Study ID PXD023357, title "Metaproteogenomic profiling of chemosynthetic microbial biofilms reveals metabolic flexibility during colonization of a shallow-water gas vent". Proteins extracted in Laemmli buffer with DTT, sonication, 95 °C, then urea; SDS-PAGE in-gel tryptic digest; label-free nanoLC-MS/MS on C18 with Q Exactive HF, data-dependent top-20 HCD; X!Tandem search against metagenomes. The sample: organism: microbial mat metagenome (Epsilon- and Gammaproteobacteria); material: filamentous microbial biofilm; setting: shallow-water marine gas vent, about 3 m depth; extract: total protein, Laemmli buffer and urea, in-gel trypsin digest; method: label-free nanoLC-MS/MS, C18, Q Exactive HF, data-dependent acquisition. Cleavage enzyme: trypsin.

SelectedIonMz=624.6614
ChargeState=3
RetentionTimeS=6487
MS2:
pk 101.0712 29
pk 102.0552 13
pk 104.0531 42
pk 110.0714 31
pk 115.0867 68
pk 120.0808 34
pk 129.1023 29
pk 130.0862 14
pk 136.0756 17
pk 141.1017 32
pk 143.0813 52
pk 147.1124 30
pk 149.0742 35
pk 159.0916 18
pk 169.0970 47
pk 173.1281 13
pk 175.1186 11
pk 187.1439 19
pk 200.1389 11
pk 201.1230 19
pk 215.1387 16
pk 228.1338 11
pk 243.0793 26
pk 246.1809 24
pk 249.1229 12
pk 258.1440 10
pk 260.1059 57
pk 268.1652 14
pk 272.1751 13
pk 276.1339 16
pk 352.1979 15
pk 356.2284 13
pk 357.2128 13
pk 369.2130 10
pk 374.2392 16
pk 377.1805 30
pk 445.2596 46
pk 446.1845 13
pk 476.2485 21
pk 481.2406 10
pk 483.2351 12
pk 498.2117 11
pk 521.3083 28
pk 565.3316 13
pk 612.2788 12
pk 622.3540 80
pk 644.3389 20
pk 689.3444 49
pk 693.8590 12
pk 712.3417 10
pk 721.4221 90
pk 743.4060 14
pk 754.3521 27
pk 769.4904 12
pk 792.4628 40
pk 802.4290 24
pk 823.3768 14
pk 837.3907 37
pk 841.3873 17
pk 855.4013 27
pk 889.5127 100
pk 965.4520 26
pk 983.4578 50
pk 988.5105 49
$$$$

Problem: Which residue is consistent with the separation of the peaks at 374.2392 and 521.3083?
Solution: The separation is 147.0691, consistent with phenylalanine (F) at residue mass 147.0684.

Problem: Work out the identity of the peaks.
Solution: 147.1124 [y1 +K] | 246.1809 [y2 +V] | 374.2392 [y3 +Q] | 521.3083 [y4 +F] | 622.3540 [y5 +T] | 721.4221 [y6 +V] | 792.4628 [y7 +A] | 889.5127 [y8 +P] | 445.2596 [y8^2] | 693.8590 [y12^2] | 143.0813 [b2 +AA] | 754.3521 [b7] | 855.4013 [b8 +T] | 983.4578 [b9 +Q] | 129.1023 [y1-18] | 130.0862 [y1-17] | 356.2284 [y3-18] | 357.2128 [y3-17] | 837.3907 [b8-18] | 965.4520 [b9-18] | 115.0867 [a2] | 141.1017 [int. PA-28] | 169.0970 [int. PA] | 173.1281 [int. VT-28] | 187.1439 [int. TL-28] | 200.1389 [int. QV-28] | 201.1230 [int. VT] | 215.1387 [int. TL] | 228.1338 [int. QV] | 249.1229 [int. TF] | 268.1652 [int. PAV] | 276.1339 [int. FQ] | 352.1979 [int. TLH] | 369.2130 [int. PAVT] | 377.1805 [int. TFQ] | 476.2485 [int. VTFQ] | 481.2406 [int. ETLH] | 483.2351 [int. TLHM] | 498.2117 [int. HMTQ] | 644.3389 [int. PAVTFQ] | 101.0712 [immonium Q] | 102.0552 [immonium E] | 104.0531 [immonium M] | 110.0714 [immonium H] | 120.0808 [immonium F]

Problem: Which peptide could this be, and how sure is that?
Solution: AAETLHMTQPAVTFQVK
Match probability: 99%

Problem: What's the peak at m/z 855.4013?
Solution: The signal at m/z 855.4013 corresponds to b8, namely the first 8 residues (AAETLHMT), charge 1+.